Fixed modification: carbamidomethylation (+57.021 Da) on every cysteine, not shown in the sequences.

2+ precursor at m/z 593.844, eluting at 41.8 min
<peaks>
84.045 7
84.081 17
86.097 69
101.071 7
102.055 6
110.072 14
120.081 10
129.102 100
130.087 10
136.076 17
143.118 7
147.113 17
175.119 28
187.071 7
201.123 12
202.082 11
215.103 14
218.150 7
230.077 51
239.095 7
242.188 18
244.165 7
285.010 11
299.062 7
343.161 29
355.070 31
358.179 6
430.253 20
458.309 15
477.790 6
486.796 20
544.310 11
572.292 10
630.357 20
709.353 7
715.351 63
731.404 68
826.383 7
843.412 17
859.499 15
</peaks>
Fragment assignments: 175.119 y1 +R | 458.309 y4 +IAV | 630.357 y6 +GD | 731.404 y7 +T | 859.499 y8 +K | 430.253 y8(2+) | 486.796 y9(2+) +L | 544.310 y10(2+) +D | 215.103 b2 +VD | 477.790 y9-H2O(2+) | 84.081 imm. K-NH3 | 86.097 imm. L/I
Top hit: VDLKTGDIAVR (0.99)
Formula: C51H91N15O17
Matched intensity: 37%
Backbone bonds with an ion: 7 of 10

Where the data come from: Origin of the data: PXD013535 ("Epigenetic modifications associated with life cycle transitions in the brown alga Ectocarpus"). Taxon: Ectocarpus siliculosus. Sample details: strain: Ec32; material: histones from isolated nuclei; extract: acid-extracted histones, SDS-PAGE gel band, protease digest. Protease for the digest: trypsin. The instrument was Q Exactive HF-X, and the fragmentation method was HCD.